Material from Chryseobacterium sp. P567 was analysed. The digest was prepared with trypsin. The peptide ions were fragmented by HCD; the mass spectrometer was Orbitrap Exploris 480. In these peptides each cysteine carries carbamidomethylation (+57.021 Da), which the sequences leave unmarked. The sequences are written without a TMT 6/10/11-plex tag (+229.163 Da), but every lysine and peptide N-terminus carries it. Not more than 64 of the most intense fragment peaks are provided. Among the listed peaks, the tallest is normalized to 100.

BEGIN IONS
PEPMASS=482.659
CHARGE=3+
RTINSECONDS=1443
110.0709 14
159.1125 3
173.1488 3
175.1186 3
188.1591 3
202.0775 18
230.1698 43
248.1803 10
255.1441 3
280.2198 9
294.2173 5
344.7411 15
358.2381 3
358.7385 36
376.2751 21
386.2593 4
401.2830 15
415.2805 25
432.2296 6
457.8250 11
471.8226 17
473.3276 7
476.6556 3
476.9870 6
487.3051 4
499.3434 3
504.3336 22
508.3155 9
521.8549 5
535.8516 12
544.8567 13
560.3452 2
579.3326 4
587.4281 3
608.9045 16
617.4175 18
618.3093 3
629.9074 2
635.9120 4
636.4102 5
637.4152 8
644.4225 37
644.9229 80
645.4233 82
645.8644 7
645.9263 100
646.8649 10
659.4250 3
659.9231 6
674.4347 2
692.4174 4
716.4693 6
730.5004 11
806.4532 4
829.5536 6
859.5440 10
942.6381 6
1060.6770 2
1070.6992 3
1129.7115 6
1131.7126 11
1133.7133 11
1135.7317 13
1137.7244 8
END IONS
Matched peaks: intact tag = 230.17; b(2)^2 = 358.74; b(3)^2 = 415.28; y(3) = 504.33; y(1) = 376.28; y(4) = 617.42; b(4)^2 = 471.82; b(6)^2 = 535.85; y(5) = 730.50; y(6) = 859.54; b(3) = 829.55; b(2) = 716.47; precursor-17^3 = 476.99; b(4) = 942.64; b(1)^2 = 294.22; y(3)-17 = 487.31; precursor-18^3 = 476.66; b(6) = 1070.70; b(1) = 587.43
Assignment: KQ(+0.98)IIAGK
ID confidence: high, 98%
Molecular formula: C58[13C]12H123N12[15N]3O16
Calculated mass: 1444.9586 Da
Matched intensity: 30%
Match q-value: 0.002
Order not fixed by the main ion series: A5-G6